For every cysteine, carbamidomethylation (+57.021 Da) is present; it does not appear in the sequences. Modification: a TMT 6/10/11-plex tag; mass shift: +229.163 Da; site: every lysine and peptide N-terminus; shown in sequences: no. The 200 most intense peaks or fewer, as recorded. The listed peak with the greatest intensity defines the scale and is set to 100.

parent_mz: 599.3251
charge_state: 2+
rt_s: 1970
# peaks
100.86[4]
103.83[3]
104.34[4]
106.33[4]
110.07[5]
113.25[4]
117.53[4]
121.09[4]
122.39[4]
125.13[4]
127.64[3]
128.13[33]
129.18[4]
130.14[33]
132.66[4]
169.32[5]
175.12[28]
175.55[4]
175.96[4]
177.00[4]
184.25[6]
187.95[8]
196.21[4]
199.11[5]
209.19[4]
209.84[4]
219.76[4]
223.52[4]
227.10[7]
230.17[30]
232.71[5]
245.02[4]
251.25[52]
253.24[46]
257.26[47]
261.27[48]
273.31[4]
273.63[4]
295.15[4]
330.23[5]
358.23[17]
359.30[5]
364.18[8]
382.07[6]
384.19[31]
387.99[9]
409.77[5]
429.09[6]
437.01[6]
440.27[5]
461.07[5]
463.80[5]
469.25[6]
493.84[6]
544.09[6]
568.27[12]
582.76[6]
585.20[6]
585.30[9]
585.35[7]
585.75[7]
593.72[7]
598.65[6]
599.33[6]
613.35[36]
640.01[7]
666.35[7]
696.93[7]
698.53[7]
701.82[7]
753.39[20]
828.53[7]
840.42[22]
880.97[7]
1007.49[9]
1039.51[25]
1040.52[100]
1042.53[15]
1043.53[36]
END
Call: QSPAPSPER (95%)
Modified residues: only the fixed ones; Precursor error: +0.3 ppm; Share of listed intensity explained: 30%; Taxon: Mytilus galloprovincialis; Precursor neutral mass: 1196.636 Da; Order not fixed by the main ion series: P3-A4, P5-E8
What each peak is: b4 613.35; tag reporter 128.13; tag reporter 130.14; y3-NH3 384.19; intact tag 230.17; y1 175.12; y8 840.42; y7 753.39; b1 358.23; y5-NH3 568.27; y5 585.30; a4 585.35; parent(2+) 599.33; a1 330.23

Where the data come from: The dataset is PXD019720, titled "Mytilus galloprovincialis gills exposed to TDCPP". Sampled organism(s): Mytilus galloprovincialis. Sample conditions: run type: fraction series; material: gills; mixed conditions: control, solvent control (acetone) and TDCPP 10 µg/L at 7 and 28 days; extract: high pH reversed-phase peptide fraction; fraction: fraction 2. Protease: trypsin. Instrument for these spectra: LTQ Orbitrap Elite.